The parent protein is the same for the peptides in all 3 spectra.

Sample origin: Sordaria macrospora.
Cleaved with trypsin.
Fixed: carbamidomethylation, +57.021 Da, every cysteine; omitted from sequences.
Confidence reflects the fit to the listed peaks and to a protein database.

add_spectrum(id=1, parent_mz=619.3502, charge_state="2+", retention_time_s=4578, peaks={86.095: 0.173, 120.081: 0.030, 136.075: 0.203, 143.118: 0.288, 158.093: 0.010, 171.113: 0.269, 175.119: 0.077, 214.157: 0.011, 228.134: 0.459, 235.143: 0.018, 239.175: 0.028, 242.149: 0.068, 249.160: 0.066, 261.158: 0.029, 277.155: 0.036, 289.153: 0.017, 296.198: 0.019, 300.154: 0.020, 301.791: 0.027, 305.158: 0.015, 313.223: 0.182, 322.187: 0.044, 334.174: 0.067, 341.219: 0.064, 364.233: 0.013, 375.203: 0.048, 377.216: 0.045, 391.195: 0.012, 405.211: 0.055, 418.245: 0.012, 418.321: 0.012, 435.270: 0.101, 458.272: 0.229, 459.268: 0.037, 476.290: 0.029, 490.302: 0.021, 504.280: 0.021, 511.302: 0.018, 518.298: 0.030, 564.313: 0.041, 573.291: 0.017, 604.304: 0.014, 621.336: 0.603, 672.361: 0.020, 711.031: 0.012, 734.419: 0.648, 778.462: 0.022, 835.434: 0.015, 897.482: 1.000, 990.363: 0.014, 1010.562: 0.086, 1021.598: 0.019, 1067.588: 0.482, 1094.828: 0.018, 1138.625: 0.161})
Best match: VAGLYLGEIFR
Probability: 99%
Peaks accounted for: 86.095: immonium L/I, 120.081: immonium F, 136.075: immonium Y, 143.118: a2+, 158.093: y1-NH3+, 171.113: b2+, 175.119: y1+, 228.134: b3+, 242.149: internal AGL, 249.160: internal LY-CO, 261.158: internal IF, 277.155: internal LY, 300.154: internal LGE, 305.158: y2-NH3+, 313.223: a4+, 322.187: y2+, 334.174: internal GLY, 341.219: b4+, 405.211: internal AGLY, 418.245: y3-NH3+, 435.270: y3+, 476.290: a5+, 504.280: b5+, 564.313: y4+, 604.304: y5-NH3+, 621.336: y5+, 734.419: y6+, 897.482: y7+, 1010.562: y8+, 1067.588: y9+, 1138.625: y10+

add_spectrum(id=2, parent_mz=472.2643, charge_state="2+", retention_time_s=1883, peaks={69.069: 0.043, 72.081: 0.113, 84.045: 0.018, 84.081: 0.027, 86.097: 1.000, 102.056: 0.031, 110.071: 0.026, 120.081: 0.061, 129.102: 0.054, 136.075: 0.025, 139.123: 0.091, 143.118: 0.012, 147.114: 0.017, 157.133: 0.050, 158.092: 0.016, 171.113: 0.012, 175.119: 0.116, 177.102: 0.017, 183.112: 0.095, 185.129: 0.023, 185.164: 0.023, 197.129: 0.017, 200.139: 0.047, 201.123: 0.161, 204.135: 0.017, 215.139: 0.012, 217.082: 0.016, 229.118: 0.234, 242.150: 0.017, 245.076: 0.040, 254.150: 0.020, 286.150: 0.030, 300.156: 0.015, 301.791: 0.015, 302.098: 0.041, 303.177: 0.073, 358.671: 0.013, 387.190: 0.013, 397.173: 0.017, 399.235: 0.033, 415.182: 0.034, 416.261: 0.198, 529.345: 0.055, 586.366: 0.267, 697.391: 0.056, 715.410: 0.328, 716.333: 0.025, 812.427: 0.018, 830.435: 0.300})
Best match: IDEGILQR
Probability: 99%
Peaks accounted for: 84.045: immonium E-H2O, 86.097: immonium L/I, 102.056: immonium E, 143.118: internal GI-CO, 158.092: y1-NH3+, 171.113: internal GI, 175.119: y1+, 201.123: a2+, 217.082: internal DE-CO, 229.118: b2+, 242.150: internal LQ, 245.076: internal DE, 286.150: y2-NH3+, 300.156: internal EGI, 302.098: internal DEG, 303.177: y2+, 387.190: a4+, 397.173: b4-H2O+, 399.235: y3-NH3+, 415.182: b4+, 416.261: y3+, 529.345: y4+, 586.366: y5+, 715.410: y6+, 812.427: y7-H2O+, 830.435: y7+

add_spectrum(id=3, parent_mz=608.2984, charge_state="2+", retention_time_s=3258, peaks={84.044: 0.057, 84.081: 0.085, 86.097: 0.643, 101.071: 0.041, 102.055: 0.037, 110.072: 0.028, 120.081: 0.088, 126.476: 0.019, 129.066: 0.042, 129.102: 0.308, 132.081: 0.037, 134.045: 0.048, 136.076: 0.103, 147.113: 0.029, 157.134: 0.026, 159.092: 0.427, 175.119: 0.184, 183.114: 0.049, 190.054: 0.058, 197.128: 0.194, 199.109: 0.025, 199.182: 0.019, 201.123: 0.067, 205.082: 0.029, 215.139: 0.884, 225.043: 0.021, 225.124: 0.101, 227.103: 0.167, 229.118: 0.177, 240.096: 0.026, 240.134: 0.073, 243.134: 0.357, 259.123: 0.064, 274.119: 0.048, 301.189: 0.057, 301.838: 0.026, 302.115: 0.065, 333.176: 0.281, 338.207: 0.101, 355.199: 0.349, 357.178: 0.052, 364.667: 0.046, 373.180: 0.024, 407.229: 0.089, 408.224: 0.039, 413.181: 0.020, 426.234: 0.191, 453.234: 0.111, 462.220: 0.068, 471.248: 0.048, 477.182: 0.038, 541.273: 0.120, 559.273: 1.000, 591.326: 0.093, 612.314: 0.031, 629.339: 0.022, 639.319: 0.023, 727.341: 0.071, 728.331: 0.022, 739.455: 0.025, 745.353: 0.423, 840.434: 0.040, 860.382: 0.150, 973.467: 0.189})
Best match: EILDWPEKAD
Probability: 99%
Peaks accounted for: 84.044: immonium E-H2O, 84.081: immonium K-NH3, 86.097: immonium L/I, 102.055: a1+, 134.045: y1+, 159.092: immonium W, 199.109: internal PE-CO, 201.123: internal LD-CO, 205.082: y2+, 215.139: a2+, 225.124: b2-H2O+, 227.103: internal PE, 229.118: internal LD, 243.134: b2+, 274.119: internal DW-CO, 302.115: internal DW, 333.176: y3+, 338.207: b3-H2O+, 355.199: internal PEK, 364.667: y6-NH3++, 373.180: y6++, 413.181: internal WPE, 426.234: internal PEKA, 453.234: b4-H2O+, 462.220: y4+, 471.248: b4+, 559.273: y5+, 639.319: b5-H2O+, 727.341: y6-H2O+, 728.331: y6-NH3+, 745.353: y6+, 860.382: y7+, 973.467: y8+

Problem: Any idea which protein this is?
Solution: Phosphotransferase (SMACR_05818, A0A8S8ZJH6).

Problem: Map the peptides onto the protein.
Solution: IDEGILQR (197-204), VAGLYLGEIFR (333-343), EILDWPEKAD (467-476).

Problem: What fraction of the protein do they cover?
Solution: Of the 529 residues in the protein, the peptides cover 29, or 5%.